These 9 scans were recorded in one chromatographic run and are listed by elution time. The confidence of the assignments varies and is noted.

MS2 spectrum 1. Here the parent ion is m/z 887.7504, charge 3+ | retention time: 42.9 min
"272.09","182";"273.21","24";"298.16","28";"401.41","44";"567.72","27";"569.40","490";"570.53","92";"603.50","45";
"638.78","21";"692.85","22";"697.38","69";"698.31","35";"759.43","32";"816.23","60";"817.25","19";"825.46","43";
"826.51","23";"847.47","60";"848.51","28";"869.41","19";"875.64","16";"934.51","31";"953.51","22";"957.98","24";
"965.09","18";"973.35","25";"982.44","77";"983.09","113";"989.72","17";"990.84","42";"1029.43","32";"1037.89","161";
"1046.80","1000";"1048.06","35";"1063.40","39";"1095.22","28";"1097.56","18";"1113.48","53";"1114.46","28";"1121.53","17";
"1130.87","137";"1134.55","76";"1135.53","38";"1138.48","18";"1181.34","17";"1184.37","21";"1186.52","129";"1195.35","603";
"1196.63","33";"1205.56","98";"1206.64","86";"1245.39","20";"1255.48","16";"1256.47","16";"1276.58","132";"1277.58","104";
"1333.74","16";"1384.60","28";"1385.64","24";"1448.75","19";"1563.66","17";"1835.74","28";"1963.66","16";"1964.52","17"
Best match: unidentified

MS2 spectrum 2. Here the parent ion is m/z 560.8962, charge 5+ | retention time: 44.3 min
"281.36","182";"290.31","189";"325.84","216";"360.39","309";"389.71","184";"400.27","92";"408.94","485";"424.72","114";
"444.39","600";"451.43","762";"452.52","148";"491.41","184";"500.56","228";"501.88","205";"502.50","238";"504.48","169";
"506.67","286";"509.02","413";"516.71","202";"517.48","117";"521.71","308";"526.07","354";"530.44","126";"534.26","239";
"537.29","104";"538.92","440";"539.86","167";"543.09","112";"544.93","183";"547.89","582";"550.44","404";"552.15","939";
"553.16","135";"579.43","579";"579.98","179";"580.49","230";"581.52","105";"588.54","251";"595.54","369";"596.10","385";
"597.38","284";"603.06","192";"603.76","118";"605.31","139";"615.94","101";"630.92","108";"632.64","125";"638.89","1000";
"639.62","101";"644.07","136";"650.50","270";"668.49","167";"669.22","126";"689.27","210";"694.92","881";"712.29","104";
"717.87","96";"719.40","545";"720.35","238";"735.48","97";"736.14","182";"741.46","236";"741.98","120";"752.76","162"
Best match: (tmtpro)-DANNPAEN(deam)GDAK(tmtpro)TDQAQK(tmtpro) 0.35
Assignments: 451.43 is y1 +K(tmtpro); 579.43 is y2 +Q; 650.50 is y3 +A; 596.10 is y11+++; 638.89 is y12+++ +E; 694.92 is y14+++ +PA; 491.41 is b2 +(tmtpro)-DA; 605.31 is b3 +N; 719.40 is b4 +N; 452.52 is y1 M+1; 720.35 is b4 M+1

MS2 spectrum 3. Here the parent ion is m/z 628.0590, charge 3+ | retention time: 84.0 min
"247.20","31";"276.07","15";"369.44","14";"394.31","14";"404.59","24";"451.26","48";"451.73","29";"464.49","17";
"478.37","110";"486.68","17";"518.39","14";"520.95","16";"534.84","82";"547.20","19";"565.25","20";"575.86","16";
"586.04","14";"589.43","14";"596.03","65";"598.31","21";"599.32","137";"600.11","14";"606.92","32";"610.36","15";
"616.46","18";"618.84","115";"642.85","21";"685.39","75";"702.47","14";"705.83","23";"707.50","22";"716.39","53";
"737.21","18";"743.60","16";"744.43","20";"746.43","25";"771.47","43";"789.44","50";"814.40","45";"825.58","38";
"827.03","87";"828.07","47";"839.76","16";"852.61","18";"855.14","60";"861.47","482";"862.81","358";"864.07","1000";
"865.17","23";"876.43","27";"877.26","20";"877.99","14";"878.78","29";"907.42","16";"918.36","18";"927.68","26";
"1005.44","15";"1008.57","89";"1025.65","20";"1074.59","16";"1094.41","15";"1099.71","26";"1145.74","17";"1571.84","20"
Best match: (tmtpro)-K(tmtpro)AFLESFK(tmtpro) 0.90
Monoisotopic mass: 1881.1546 Da
Precursor mass error: +0.3 ppm
Cleavages seen: 6 of 7
Protein's organism: Mus musculus
Assignments: 451.26 is y1 +K(tmtpro); 598.31 is y2 +F; 685.39 is y3 +S; 814.40 is y4 +E; 1074.59 is y6 +FL; 478.37 is b3++ +(tmtpro)-K(tmtpro)AF; 534.84 is b4++ +L; 599.32 is b5++ +E; 642.85 is b6++ +S; 716.39 is b7++ +F; 707.50 is b7-H2O++

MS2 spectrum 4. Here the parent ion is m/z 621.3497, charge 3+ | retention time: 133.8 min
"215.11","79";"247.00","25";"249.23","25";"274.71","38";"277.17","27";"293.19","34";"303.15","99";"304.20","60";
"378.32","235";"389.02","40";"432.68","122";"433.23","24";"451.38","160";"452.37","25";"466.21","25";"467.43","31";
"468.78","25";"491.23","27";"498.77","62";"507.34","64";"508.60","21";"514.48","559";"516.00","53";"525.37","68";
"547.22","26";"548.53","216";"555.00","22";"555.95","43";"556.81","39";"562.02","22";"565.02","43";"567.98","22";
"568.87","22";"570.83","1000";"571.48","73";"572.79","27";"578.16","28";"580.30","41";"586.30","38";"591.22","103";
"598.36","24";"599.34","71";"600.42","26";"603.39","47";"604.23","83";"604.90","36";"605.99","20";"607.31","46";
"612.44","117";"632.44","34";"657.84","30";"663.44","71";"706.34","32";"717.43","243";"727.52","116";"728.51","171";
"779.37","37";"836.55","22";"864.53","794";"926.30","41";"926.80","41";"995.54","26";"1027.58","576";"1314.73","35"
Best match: (tmtpro)-LDVFFSWDPK(tmtpro) 0.85
Monoisotopic mass: 1861.0271 Da
Precursor mass error: +0.1 ppm
Cleavages seen: 7 of 9
Protein's organism: Mus musculus
Assignments: 451.38 is y1 +K(tmtpro); 548.53 is y2 +P; 663.44 is y3 +D; 468.78 is y5++ +SW; 632.44 is b3 +(tmtpro)-LDV; 779.37 is b4 +F; 507.34 is b6++ +FS; 1314.73 is b8 +WD; 657.84 is b8++; 591.22 is b7-H2O++; 452.37 is y1 M+1

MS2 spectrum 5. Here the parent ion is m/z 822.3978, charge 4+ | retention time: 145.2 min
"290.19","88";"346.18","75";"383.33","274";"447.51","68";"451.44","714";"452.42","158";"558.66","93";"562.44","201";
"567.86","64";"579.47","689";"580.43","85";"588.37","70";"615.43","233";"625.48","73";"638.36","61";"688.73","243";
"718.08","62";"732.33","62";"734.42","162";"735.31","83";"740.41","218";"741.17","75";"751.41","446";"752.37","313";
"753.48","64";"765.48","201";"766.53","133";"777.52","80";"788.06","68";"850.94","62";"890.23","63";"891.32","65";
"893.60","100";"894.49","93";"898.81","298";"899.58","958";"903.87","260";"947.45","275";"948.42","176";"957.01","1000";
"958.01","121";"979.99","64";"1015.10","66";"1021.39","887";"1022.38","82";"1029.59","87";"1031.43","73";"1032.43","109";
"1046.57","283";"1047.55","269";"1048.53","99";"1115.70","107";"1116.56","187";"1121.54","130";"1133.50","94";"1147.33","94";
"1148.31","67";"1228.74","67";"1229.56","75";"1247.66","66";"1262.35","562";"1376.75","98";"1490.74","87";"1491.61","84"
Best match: no peptide assigned

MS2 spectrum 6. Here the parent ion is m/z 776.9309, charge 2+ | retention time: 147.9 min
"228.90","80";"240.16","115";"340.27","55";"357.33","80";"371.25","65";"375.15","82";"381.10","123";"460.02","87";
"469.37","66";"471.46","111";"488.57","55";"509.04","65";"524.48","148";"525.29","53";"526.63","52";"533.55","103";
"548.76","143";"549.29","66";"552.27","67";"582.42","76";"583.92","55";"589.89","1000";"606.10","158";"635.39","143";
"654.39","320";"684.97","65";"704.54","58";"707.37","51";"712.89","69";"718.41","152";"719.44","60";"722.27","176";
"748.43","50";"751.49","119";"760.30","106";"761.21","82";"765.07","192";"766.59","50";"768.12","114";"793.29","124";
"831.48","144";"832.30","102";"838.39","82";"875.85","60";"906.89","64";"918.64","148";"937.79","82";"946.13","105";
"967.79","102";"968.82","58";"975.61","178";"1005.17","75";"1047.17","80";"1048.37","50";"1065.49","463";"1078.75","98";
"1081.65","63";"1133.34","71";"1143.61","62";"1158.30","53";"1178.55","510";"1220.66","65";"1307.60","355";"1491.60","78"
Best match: (tmtpro)-DINLASFIEQV 0.99
Monoisotopic mass: 1551.8469 Da
Precursor mass error: +0.2 ppm
Cleavages seen: 7 of 10
Protein's organism: Mus musculus
Assignments: 375.15 is y3 +EQV; 635.39 is y5 +FI; 722.27 is y6 +S; 793.29 is y7 +A; 1133.34 is y10 +INL; 760.30 is b4; 831.48 is b5 +A; 918.64 is b6 +S; 1065.49 is b7 +F; 1178.55 is b8 +I; 1307.60 is b9 +E; 228.90 is y2-NH3; 768.12 is p-H2O++

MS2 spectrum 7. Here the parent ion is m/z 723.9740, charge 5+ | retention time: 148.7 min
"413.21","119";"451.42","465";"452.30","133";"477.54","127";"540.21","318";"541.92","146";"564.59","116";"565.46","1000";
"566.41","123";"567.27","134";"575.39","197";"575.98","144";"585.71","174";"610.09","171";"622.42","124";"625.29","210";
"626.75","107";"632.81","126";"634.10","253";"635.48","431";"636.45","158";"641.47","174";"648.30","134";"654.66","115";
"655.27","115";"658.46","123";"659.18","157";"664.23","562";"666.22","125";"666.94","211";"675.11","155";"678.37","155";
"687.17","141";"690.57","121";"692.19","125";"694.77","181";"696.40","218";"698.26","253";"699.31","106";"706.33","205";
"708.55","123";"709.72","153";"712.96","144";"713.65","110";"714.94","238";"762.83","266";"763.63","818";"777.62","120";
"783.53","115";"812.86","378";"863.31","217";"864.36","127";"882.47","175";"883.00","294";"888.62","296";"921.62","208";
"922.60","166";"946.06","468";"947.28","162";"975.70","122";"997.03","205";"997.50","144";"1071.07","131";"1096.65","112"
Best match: (tmtpro)-DFEQEC(cam)GVGVVVTPEQIEEAVESTINK(tmtpro) selected as M+1 0.90
Monoisotopic mass: 3613.8319 Da
Cleavages seen: 6 of 26
Protein's organism: Mus musculus
Assignments: 451.42 is y1 +K(tmtpro); 565.46 is y2 +N; 946.06 is y14++; 567.27 is b2 +(tmtpro)-DF; 696.40 is b3 +E; 635.48 is b8++; 863.31 is b13++; 678.37 is y3 or b3-H2O; 1096.65 is b17++ or b6-NH3; 452.30 is y1 M+1; 566.41 is y2 M+1

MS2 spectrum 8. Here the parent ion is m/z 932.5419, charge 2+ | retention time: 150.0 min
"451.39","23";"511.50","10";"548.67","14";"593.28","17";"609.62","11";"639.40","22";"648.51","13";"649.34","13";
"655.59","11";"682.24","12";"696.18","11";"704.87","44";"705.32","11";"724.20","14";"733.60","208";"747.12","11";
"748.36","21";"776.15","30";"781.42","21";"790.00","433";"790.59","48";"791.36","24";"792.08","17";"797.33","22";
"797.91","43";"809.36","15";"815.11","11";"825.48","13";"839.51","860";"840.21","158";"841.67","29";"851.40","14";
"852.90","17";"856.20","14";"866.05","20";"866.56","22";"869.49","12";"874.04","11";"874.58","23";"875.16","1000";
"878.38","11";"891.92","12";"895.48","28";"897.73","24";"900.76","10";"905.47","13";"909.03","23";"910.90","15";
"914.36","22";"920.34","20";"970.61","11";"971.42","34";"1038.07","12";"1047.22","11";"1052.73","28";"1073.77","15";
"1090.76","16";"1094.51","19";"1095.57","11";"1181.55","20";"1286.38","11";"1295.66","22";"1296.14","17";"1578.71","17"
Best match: (tmtpro)-YTIGLNESLLGIVAP 0.85
Monoisotopic mass: 1863.0678 Da
Precursor mass error: +0.8 ppm
Cleavages seen: 1 of 14
Protein's organism: Mus musculus
Assignments: 733.60 is b11++

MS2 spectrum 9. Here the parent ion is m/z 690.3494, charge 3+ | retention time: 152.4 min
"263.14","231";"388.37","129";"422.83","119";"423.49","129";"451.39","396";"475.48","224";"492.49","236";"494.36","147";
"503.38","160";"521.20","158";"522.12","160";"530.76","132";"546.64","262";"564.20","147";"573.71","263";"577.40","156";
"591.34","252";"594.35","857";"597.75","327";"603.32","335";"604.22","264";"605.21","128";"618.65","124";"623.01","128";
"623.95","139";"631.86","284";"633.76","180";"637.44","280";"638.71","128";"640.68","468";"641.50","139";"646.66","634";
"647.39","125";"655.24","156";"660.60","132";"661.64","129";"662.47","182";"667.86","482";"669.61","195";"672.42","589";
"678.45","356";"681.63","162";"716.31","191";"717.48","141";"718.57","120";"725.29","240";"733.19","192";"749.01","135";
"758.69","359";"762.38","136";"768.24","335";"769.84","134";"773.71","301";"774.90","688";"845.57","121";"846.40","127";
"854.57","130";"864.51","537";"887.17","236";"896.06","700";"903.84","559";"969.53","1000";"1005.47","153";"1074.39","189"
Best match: (tmtpro)-GLPWSC(cam)SIEDVQNFL 0.90
Monoisotopic mass: 2068.0260 Da
Precursor mass error: +0.2 ppm
Cleavages seen: 10 of 14
Protein's organism: Mus musculus
Assignments: 521.20 is y4; 864.51 is y7 +EDV; 475.48 is b2 +(tmtpro)-GL; 758.69 is b4 +PW; 845.57 is b5 +S; 1005.47 is b6 +C(cam); 603.32 is b8++ +SI; 667.86 is b9++ +E; 725.29 is b10++ +D; 774.90 is b11++ +V; 896.06 is b13++ +QN; 969.53 is b14++ +F; 594.35 is b8-H2O++; 887.17 is b13-H2O++

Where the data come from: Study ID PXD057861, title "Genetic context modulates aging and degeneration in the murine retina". Biological source: Mus musculus. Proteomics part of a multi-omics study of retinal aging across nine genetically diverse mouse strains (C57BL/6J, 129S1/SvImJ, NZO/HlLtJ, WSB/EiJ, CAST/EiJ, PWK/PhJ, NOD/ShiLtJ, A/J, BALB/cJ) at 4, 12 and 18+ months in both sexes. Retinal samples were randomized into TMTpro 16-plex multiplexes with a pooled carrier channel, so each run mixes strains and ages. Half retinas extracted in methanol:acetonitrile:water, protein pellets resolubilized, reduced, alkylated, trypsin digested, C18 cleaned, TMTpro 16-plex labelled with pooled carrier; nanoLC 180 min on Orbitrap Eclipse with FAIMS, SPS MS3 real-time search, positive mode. Sample details: material: retina; mixed conditions: nine mouse strains at 4, 12 and 18 months, both sexes, plus pooled carrier channel. Proteins were cut into peptides with trypsin. Setup: Orbitrap Eclipse, CID. The fragment scans are low resolution (about ±0.5 m/z).